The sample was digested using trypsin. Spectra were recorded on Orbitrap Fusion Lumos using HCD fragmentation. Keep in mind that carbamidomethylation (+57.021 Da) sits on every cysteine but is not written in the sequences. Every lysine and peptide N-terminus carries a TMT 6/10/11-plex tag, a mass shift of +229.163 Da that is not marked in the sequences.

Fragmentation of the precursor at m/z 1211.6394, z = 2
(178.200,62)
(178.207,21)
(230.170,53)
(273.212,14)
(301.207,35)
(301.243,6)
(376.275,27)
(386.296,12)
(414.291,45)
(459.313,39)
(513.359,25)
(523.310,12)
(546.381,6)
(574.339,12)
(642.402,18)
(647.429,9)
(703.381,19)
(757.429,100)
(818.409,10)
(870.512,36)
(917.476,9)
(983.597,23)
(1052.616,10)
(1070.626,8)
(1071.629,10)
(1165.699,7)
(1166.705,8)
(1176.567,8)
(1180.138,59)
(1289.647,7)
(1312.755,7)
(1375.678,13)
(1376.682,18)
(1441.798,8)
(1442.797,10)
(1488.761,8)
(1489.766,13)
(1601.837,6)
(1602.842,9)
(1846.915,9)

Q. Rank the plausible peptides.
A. ALVEDIISLEEVDEDM(ox)K, probability 99%

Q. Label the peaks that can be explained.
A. 230.170 is tag ion; 273.212 is a1; 301.207 is b1; 376.275 is y1; 386.296 is a2; 414.291 is b2; 459.313 is y2-CH4SO; 513.359 is b3; 523.310 is y2; 574.339 is y3-CH4SO; 642.402 is b4; 703.381 is y4-CH4SO; 757.429 is b5; 818.409 is y5-CH4SO; 870.512 is b6; 917.476 is y6-CH4SO; 983.597 is b7; 1052.616 is b8-H2O; 1070.626 is b8; 1071.629 is b8+i; 1165.699 is b9-H2O; 1166.705 is b9-H2O+i; 1312.755 is b10; 1375.678 is y10-CH4SO; 1376.682 is y10-CH4SO+i; 1441.798 is b11; 1442.797 is b11+i; 1488.761 is y11-CH4SO; 1489.766 is y11-CH4SO+i; 1601.837 is y12-CH4SO; 1602.842 is y12-CH4SO+i

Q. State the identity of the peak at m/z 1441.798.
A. The peak at m/z 1441.798 is the ion b11, which here means the first 11 residues (ALVEDIISLEE), charge 1+.

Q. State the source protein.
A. Ribosome-recycling factor, mitochondrial (Mrrf, Q9D6S7), residues 77 to 93.

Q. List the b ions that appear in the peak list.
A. b1, b2, b3, b4, b5, b6, b7, b8, b10 and b11.

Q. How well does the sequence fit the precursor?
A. Error in ppm: +1.7 (calculated m/z 1211.6374).